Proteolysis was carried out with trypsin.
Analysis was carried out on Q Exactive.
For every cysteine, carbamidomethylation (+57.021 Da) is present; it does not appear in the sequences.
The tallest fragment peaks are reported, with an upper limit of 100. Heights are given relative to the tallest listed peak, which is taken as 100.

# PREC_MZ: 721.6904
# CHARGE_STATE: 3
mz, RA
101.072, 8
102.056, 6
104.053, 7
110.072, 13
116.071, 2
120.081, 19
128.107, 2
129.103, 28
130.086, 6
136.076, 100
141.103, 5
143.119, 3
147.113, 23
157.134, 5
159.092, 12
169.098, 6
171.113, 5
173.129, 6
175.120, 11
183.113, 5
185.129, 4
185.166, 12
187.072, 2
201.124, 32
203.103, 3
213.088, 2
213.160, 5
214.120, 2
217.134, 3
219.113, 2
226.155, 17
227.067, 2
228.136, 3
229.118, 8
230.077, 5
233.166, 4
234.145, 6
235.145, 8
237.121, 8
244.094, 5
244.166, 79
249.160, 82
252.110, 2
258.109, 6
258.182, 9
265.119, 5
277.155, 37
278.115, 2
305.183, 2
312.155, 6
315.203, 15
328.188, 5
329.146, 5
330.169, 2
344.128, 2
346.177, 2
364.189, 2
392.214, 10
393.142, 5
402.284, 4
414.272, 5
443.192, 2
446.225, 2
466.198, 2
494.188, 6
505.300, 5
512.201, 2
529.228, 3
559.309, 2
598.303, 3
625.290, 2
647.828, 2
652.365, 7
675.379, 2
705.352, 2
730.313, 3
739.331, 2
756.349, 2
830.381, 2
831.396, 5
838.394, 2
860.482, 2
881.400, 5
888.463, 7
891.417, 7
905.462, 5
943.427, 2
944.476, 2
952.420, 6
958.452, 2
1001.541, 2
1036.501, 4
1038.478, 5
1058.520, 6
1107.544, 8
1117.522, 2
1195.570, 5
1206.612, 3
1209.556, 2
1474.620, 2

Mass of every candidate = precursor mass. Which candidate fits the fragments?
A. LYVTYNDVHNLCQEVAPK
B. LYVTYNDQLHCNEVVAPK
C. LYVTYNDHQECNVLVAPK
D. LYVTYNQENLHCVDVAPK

A, i.e. LYVTYNDVHNLCQEVAPK. b and y ions matched to peaks: 12 for A, 7 for B, 7 for C and 6 for D.

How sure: 99%
Peak annotations: 101.072: immonium Q, 102.056: immonium E, 110.072: immonium H, 129.103: y1-H2O, 130.086: y1-NH3, 136.076: immonium Y, 141.103: int. AP-CO, 143.119: int. VA-CO, 147.113: y1, 169.098: int. AP, 171.113: int. VA, 173.129: int. VT-CO, 183.113: int. VT-H2O, 201.124: int. VT, 226.155: y2-H2O, 228.136: int. NL, 229.118: int. EV, 230.077: int. ND, 244.166: y2, 249.160: a2, 252.110: int. HN, 258.109: int. QE, 265.119: int. TY, 277.155: b2, 278.115: int. YN, 315.203: y3, 329.146: int. NDV, 346.177: int. YVT-H2O, 364.189: int. YVT, 393.142: int. YND, 414.272: y4, 494.188: int. TYND, 598.303: y10++, 647.828: y11++, 705.352: y12++, 831.396: y7, 944.476: y8, 1058.520: y9, 1195.570: y10